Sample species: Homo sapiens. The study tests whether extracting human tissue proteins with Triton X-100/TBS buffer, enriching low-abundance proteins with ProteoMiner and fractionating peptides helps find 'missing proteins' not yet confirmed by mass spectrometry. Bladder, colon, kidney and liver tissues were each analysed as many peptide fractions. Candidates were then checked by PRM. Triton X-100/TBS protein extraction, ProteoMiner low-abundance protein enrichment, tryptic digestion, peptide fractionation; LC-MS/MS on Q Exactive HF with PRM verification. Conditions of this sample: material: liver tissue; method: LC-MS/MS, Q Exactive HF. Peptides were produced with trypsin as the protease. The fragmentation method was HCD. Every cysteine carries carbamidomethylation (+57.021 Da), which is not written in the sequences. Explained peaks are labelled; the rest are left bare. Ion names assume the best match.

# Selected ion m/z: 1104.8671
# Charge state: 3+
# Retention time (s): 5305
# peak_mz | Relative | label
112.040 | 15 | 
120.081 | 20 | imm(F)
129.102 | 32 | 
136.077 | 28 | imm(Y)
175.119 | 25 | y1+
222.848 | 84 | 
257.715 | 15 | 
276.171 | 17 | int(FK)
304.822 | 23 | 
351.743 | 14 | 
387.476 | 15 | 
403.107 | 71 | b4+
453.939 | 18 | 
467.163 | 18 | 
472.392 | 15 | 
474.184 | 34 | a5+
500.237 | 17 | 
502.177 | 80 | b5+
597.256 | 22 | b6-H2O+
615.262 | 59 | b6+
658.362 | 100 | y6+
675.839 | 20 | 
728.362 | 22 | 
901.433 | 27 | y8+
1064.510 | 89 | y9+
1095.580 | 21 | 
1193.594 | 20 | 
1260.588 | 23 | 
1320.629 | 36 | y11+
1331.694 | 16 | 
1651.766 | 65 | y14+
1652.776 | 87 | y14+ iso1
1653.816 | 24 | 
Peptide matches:
1. DGDDVIIIGVFKGESDPAYQQYQDAANNLR selected as M+1 (confidence 90%)
Modified residues: none; Formula: C144H219N39O51; Calculated monoisotopic mass: 3310.5742 Da; Explained intensity: 65%; From protein: Protein disulfide-isomerase A4 (PDIA4, P13667); Location: 302-331; Precursor neutral mass: 3311.579 Da (M+1 peak)